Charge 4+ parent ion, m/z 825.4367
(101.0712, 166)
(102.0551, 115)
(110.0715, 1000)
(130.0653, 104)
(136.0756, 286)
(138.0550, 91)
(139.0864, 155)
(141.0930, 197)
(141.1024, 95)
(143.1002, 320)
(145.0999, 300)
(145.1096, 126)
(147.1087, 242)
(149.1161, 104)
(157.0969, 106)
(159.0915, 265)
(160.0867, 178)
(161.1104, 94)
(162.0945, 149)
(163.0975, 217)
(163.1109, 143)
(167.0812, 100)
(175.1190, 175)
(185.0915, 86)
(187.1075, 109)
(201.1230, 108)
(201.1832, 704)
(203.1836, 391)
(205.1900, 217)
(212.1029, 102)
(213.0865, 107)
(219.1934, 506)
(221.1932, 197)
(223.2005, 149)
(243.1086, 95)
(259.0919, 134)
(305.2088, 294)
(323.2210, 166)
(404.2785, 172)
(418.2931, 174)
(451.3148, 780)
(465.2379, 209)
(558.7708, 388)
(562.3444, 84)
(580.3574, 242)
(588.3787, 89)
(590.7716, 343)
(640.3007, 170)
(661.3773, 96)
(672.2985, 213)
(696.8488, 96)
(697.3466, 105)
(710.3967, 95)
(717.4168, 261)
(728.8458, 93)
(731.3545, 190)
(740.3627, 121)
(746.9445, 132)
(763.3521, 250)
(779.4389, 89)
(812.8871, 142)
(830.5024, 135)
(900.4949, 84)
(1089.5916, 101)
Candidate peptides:
1) [iTRAQ8plex]-RM[Oxidation]PC[Carbamidomethyl]AEDYLSVVLNQLC[Carbamidomethyl]VLHEK[iTRAQ8plex] (high)
Precursor error: +1.3 ppm
Matched intensity: 35%
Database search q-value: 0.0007
Taxon: Homo sapiens
Residues whose order the peaks leave open: R1-D7, S10-V12, L13-L16, C17-V18
Ion assignments: [(101.07, "imm Q"), (102.06, "imm E"), (110.07, "imm H"), (136.08, "imm Y"), (305.21, "cleaved tag"), (451.31, "y1"), (562.34, "y2-H2O"), (580.36, "y2"), (590.77, "b7++"), (672.30, "b8++"), (717.42, "y3"), (728.85, "b9++"), (763.35, "b10-H2O++"), (779.44, "y10++"), (812.89, "b11-H2O++"), (830.50, "y4"), (1089.59, "y6")]

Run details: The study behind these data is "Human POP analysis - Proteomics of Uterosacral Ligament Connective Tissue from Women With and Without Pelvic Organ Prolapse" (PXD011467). The sample was prepared from Homo sapiens. Experimental condition: material: uterosacral ligament connective tissue. The proteins underwent trypsin digestion. The experiment used Q Exactive as its mass spectrometer.